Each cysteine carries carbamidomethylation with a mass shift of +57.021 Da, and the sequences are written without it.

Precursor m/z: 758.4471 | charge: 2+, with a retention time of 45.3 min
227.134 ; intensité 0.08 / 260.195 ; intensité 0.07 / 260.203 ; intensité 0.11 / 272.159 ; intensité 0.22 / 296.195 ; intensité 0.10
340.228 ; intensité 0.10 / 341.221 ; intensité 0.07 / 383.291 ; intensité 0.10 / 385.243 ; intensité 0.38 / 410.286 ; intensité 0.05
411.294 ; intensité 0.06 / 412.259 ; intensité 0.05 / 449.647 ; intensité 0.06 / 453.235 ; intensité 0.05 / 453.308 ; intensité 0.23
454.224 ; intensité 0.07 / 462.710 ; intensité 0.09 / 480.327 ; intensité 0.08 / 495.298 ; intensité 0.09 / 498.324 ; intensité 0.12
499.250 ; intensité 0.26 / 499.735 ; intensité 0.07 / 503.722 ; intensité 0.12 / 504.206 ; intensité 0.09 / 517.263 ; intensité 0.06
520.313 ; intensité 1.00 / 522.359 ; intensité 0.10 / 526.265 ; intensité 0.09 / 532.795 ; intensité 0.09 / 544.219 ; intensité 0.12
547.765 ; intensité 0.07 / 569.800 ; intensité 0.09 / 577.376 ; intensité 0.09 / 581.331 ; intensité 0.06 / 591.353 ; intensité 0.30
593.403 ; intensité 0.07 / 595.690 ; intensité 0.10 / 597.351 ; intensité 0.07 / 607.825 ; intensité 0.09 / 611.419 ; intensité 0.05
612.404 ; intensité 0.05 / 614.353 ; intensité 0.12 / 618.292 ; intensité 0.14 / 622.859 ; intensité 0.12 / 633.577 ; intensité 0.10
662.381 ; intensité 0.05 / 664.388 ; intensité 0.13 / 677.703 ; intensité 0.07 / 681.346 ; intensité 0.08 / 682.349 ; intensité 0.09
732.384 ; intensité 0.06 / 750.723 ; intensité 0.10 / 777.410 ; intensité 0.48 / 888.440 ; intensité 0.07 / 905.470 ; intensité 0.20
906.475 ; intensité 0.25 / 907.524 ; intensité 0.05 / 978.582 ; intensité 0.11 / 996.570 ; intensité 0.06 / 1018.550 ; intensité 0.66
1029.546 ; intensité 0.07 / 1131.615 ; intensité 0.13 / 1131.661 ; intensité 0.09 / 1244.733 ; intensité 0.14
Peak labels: y2 260.195, b3 272.159, b4 385.243, y8++ 453.235, b5-H2O 480.327, b5 498.324, y4 520.313, y5 591.353, b6-H2O 593.403, b6 611.419, y11-NH3++ 614.353, y11++ 622.859, y6 662.381, y7 777.410, y8-NH3 888.440, y8 905.470, b9-H2O 907.524, b10 996.570, y9 1018.550, y10 1131.661, y11 1244.733
Suggested sequence: ASILLLQDAAPYLK [confident]
Theoretical neutral mass: 1514.8708 Da
Share of listed intensity explained: 51%
Observed mass: 1514.880 Da
Order taken from the database: A1-I3, P11-Y12, L13-K14

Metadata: Organism: Nicotiana benthamiana. The sample: material: leaf; treatment: TurboID-EYFP-p14 (bait); extract: streptavidin enrichment of biotinylated proteins; dose: 200 µM biotin; time: 40 h post-infiltration plus 6 h biotin; method: timsTOF Pro 2, DDA. The protease here was trypsin.